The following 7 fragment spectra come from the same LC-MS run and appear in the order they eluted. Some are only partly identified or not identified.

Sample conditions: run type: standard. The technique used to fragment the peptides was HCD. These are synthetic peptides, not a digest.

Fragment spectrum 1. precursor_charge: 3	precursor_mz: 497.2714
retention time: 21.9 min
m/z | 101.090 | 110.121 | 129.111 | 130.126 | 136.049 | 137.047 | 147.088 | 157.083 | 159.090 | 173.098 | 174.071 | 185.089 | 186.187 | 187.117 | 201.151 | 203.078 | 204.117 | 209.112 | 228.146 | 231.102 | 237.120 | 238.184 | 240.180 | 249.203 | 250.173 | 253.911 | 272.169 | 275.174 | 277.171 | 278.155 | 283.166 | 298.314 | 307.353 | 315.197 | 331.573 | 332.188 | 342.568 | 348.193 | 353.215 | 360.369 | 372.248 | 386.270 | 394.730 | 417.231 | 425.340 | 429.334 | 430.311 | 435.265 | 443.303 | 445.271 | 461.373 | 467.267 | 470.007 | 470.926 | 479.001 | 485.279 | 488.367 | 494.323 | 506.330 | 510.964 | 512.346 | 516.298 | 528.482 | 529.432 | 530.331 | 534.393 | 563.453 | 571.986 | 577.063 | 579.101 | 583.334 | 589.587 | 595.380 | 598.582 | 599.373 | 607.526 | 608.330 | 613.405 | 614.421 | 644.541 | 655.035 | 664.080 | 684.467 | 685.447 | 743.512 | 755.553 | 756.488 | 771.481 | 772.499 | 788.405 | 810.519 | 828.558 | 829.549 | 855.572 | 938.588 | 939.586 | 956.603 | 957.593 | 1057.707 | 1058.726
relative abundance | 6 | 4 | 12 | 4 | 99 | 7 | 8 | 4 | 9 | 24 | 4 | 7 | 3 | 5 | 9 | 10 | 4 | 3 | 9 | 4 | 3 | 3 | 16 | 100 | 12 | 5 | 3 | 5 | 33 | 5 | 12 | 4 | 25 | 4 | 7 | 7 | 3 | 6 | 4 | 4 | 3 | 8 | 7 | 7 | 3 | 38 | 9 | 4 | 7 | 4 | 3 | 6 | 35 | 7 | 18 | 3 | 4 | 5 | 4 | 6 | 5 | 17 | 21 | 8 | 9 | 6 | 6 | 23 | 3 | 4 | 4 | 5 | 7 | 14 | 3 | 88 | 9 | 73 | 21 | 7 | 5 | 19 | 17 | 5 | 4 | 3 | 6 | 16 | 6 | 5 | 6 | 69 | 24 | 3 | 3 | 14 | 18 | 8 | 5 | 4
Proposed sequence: YLASVQGSAPSPGKK - 60%
Marked peaks: 348.193: b3 | 315.197: y3-17 | 788.405: b8-18

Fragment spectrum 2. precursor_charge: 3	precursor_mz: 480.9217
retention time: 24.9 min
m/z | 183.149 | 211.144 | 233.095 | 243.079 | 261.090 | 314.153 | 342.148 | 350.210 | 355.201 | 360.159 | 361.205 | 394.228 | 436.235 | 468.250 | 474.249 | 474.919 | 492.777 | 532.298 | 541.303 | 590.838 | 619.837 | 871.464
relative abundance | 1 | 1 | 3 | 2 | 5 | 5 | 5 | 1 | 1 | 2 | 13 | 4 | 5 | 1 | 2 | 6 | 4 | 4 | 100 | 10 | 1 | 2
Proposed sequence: EMVPLGDSHSLKK - 90%
Marked peaks: 350.210: y6^2 | 871.464: y8 | 436.235: y8^2 | 492.777: y9^2 | 541.303: y10^2 | 361.205: y10^3 | 590.838: y11^2 | 394.228: y11^3 | 261.090: b2 | 360.159: b3 | 532.298: y10-18^2 | 243.079: b2-18 | 342.148: b3-18 | 233.095: a2 | 474.919: precursor-18^3 | 183.149: internal PL-28 | 211.144: internal PL

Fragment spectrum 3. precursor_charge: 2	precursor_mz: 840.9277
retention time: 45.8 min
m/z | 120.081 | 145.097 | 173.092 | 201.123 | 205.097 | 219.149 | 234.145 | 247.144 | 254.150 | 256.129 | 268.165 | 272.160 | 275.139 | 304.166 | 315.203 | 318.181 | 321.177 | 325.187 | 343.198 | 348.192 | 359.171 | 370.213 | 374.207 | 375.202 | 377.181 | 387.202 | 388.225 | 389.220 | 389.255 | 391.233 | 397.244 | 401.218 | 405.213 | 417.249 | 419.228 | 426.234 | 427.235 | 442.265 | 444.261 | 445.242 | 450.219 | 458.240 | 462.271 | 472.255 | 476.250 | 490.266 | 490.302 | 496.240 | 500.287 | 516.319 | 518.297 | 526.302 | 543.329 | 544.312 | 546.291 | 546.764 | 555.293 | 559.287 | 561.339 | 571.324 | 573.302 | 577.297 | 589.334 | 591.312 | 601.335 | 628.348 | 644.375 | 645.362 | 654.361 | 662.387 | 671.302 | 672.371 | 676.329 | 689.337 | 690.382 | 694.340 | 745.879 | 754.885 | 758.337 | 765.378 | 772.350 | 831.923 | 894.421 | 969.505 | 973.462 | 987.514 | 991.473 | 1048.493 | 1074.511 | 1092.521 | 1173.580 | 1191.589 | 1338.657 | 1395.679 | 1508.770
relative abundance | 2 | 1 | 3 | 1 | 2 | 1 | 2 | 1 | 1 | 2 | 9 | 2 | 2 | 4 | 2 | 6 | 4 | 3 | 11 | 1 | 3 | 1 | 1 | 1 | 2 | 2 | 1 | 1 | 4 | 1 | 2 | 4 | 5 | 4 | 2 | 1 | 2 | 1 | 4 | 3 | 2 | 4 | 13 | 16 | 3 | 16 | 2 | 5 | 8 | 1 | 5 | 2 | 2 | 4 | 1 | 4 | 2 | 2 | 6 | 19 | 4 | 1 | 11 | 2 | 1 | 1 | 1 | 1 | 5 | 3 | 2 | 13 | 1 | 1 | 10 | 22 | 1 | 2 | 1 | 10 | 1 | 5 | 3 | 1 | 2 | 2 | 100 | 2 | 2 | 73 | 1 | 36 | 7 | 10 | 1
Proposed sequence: ATLGFVTPEAPFESSK - 99%
Marked peaks: 234.145: y2 | 321.177: y3 | 450.219: y4 | 694.340: y6 | 765.378: y7 | 894.421: y8 | 991.473: y9 | 496.240: y9^2 | 1092.521: y10 | 546.764: y10^2 | 1191.589: y11 | 1338.657: y12 | 1395.679: y13 | 1508.770: y14 | 754.885: y14^2 | 173.092: b2 | 343.198: b4 | 490.266: b5 | 589.334: b6 | 690.382: b7 | 987.514: b10 | 676.329: y6-18 | 973.462: y9-18 | 1074.511: y10-18 | 1173.580: y11-18 | 689.337: y13-18^2 | 745.879: y14-18^2 | 268.165: b3-18 | 325.187: b4-18 | 472.255: b5-18 | 571.324: b6-18 | 672.371: b7-18 | 969.505: b10-18 | 145.097: a2 | 315.203: a4 | 462.271: a5 | 561.339: a6 | 662.387: a7 | 831.923: precursor-18^2 | 201.123: internal VT | 205.097: internal GF | 219.149: internal FV-28 | 247.144: internal FV | 254.150: internal TLG-18 | 272.160: internal TLG | 304.166: internal GFV | 318.181: internal LGF | 348.192: internal FVT | 405.213: internal GFVT | 417.249: internal LGFV | 419.228: internal TLGF | 445.242: internal FVTP | 671.302: internal PEAPFE | 120.081: Imm-F

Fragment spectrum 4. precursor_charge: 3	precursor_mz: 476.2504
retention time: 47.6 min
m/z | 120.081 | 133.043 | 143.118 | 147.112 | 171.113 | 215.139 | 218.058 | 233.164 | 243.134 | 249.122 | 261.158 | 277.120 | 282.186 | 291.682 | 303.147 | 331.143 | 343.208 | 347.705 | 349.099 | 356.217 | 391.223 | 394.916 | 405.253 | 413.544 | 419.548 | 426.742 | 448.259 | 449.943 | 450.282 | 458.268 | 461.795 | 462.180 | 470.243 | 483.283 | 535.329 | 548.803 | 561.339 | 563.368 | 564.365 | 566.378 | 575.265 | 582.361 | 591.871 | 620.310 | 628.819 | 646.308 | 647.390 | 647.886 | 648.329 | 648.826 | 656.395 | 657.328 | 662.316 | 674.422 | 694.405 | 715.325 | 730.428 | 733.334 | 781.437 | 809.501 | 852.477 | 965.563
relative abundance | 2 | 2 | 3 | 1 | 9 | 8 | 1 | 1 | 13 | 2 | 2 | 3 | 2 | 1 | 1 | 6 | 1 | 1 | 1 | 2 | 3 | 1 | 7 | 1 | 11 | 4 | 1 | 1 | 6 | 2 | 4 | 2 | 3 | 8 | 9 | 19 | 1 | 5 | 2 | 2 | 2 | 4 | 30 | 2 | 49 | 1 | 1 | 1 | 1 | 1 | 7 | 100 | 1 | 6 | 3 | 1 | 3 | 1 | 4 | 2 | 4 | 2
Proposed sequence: LGC(+57.02)MLASMIFRK - 99%
Marked peaks: 147.112: y1 | 450.282: y3 | 563.368: y4 | 282.186: y4^2 | 694.405: y5 | 347.705: y5^2 | 781.437: y6 | 391.223: y6^2 | 852.477: y7 | 426.742: y7^2 | 965.563: y8 | 483.283: y8^2 | 548.803: y9^2 | 628.819: y10^2 | 419.548: y10^3 | 657.328: y11^2 | 171.113: b2 | 331.143: b3 | 462.180: b4 | 575.265: b5 | 646.308: b6 | 733.334: b7 | 620.310: y10-17^2 | 648.329: y11-18^2 | 715.325: b7-18 | 143.118: a2 | 303.147: a3 | 470.243: precursor-18^3 | 218.058: internal GC(+57.02) | 233.164: internal IF-28 | 261.158: internal IF | 349.099: internal GC(+57.02)M | 120.081: Imm-F | 133.043: Imm-C(cam) | 648.826: y11-18^2+i

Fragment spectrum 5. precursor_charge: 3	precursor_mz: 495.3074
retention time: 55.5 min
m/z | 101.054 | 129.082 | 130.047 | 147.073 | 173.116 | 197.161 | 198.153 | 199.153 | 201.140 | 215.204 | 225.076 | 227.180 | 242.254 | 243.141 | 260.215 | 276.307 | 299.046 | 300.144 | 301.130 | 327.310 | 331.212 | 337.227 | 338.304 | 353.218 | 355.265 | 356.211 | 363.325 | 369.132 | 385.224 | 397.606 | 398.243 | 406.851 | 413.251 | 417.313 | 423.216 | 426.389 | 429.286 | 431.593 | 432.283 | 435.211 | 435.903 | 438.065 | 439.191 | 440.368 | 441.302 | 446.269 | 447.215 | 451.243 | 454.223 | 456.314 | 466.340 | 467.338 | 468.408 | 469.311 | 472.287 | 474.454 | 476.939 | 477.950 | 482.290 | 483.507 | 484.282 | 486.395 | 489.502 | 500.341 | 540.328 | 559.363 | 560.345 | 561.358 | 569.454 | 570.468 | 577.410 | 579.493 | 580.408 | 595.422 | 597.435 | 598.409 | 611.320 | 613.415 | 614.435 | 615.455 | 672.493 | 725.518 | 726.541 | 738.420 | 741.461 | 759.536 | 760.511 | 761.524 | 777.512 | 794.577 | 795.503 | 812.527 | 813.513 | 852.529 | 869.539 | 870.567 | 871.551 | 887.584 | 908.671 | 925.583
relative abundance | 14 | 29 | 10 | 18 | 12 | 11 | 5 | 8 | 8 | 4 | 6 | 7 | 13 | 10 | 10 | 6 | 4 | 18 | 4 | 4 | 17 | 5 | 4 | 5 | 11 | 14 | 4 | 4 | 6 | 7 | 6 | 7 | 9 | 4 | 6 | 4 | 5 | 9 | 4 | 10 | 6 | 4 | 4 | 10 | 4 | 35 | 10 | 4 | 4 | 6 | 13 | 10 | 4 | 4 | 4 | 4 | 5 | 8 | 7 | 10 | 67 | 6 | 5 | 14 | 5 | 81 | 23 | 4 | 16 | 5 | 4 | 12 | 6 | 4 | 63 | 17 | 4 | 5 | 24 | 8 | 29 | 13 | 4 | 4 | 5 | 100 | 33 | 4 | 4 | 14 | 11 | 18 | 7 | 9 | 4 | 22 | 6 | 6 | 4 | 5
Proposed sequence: KLLEIQSLLDAIK - 80%
Marked peaks: 446.269: y4 | 355.265: b3 | 925.583: b8 | 741.461: y7-18

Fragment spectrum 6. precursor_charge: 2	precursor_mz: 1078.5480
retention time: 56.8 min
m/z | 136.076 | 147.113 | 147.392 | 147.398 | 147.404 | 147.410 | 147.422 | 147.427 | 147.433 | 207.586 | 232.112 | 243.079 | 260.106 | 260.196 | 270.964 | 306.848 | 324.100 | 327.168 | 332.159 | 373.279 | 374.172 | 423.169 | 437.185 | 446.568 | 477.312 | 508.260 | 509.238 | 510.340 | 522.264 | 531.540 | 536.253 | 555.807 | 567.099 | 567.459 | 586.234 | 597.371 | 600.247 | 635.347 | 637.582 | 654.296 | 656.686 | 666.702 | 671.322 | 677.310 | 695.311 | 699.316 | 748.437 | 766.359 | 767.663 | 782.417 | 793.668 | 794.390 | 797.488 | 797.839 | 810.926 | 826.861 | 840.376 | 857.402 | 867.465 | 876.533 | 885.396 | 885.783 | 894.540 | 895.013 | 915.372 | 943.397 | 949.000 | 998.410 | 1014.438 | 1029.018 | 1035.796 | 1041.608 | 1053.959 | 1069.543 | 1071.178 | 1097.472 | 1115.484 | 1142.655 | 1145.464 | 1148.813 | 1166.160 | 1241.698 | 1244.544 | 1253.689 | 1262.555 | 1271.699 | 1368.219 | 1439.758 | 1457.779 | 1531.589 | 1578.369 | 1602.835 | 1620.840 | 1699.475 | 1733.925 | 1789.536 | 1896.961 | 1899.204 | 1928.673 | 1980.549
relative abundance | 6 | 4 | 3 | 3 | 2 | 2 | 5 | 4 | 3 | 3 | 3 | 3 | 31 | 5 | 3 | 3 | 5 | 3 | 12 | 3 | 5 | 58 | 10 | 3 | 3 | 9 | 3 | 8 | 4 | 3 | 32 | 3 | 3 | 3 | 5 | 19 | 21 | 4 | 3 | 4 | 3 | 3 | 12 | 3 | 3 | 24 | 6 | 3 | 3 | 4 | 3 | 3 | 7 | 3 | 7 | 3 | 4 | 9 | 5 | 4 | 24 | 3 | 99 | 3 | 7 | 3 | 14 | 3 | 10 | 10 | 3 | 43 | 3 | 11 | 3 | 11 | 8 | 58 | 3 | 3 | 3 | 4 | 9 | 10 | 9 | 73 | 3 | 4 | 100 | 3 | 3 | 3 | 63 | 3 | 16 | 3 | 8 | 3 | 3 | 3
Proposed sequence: VC(+57.02)YLYWETFPSISHLLK - 99%
Marked peaks: 147.113: y1 | 260.196: y2 | 373.279: y3 | 510.340: y4 | 597.371: y5 | 797.488: y7 | 894.540: y8 | 1041.608: y9 | 1142.655: y10 | 1271.699: y11 | 1457.779: y12 | 1620.840: y13 | 810.926: y13^2 | 1733.925: y14 | 867.465: y14^2 | 949.000: y15^2 | 1029.018: y16^2 | 260.106: b2 | 423.169: b3 | 536.253: b4 | 699.316: b5 | 885.396: b6 | 1014.438: b7 | 1115.484: b8 | 1262.555: b9 | 876.533: y8-18 | 1253.689: y11-18 | 1439.758: y12-18 | 1602.835: y13-18 | 1097.472: b8-18 | 1244.544: b9-18 | 232.112: a2 | 508.260: a4 | 671.322: a5 | 857.402: a6 | 1069.543: precursor-18^2 | 324.100: internal C(+57.02)Y | 332.159: internal FPS | 437.185: internal C(+57.02)YL | 522.264: internal PSISH | 600.247: internal C(+57.02)YLY | 635.347: internal PSISHL | 136.076: Imm-Y

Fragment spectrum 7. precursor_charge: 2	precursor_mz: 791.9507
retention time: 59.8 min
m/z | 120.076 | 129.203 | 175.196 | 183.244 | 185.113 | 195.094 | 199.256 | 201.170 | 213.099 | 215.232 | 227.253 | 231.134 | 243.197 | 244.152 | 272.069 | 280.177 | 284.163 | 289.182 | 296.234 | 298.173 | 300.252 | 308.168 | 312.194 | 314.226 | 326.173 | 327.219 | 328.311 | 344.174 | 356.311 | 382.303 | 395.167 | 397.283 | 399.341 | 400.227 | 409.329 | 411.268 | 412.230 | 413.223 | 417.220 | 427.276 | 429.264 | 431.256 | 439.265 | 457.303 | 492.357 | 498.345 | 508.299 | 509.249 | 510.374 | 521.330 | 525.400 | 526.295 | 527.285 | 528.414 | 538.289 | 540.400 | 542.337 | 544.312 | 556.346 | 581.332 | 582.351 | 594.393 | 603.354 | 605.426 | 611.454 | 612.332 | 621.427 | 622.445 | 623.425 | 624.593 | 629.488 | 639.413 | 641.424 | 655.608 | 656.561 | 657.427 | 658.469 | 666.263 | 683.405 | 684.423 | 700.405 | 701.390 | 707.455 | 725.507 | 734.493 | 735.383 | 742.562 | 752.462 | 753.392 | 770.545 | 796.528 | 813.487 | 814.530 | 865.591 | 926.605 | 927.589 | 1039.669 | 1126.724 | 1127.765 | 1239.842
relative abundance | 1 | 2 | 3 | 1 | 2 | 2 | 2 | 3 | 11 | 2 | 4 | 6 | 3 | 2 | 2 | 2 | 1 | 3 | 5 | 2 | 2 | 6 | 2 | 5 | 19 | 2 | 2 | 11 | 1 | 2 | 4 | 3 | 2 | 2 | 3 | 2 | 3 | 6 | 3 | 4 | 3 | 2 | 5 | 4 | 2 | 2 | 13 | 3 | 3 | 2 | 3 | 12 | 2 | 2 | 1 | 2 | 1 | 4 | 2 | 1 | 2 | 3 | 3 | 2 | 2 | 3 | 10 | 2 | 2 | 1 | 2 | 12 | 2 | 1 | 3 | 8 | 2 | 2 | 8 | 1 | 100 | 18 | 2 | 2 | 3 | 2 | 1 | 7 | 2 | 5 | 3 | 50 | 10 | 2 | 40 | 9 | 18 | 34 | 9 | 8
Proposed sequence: ETLLSLLLPWQNR - 60%
Marked peaks: 417.220: y3 | 326.173: b3-18 | 526.295: b5-18 | 752.462: b7-18